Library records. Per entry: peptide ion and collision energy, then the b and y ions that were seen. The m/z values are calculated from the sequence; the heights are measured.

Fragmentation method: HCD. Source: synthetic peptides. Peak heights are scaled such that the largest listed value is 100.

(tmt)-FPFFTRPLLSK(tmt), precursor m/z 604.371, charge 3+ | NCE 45
376.276=29 y1
377.239=100 b1
393.768=2 y5^2+
463.308=67 y2
471.819=2 y6^2+
474.291=11 b2
513.292=3 b6^2+
522.342=3 y7^2+
576.392=43 y3
595.877=3 y8^2+
618.361=1 b8^2+
621.360=56 b3
669.411=4 y9^2+
689.476=17 y4
717.937=26 y10^2+
768.428=21 b4
786.529=60 y5
869.476=8 b5
1043.677=1 y7
1235.714=1 b8
1337.814=2 y9
1434.867=3 y10

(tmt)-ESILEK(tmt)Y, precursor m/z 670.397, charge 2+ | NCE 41
182.081=3 y1
359.213=53 b1
446.245=100 b2
539.339=56 y2
559.329=82 b3
579.860=8 b6^2+
668.382=35 y3
672.413=62 b4
781.466=31 y4
801.456=51 b5
894.550=10 y5
981.582=22 y6

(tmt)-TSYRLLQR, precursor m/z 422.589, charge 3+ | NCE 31
175.119=100 y1
208.634=6 y3^2+
265.176=6 y4^2+
303.178=36 y2
331.218=13 b1
343.227=5 y5^2+
369.211=76 b4^2+
416.262=60 y3
418.250=56 b2
424.759=6 y6^2+
425.753=23 b5^2+
482.295=57 b6^2+
529.346=60 y4
546.324=63 b7^2+
581.313=21 b3
963.582=2 b6

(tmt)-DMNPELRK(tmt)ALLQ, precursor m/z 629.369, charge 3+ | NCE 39
147.076=42 y1
260.160=15 y2
345.197=63 b1
476.238=24 b2
535.866=98 y7^2+
590.281=100 b3
648.914=18 y9^2+
687.333=6 b4
705.935=6 y10^2+
721.913=6 b8^2+
757.432=6 b9^2+
771.455=33 y11^2+
813.974=9 b10^2+
816.376=49 b5
870.516=4 b11^2+
929.460=5 b6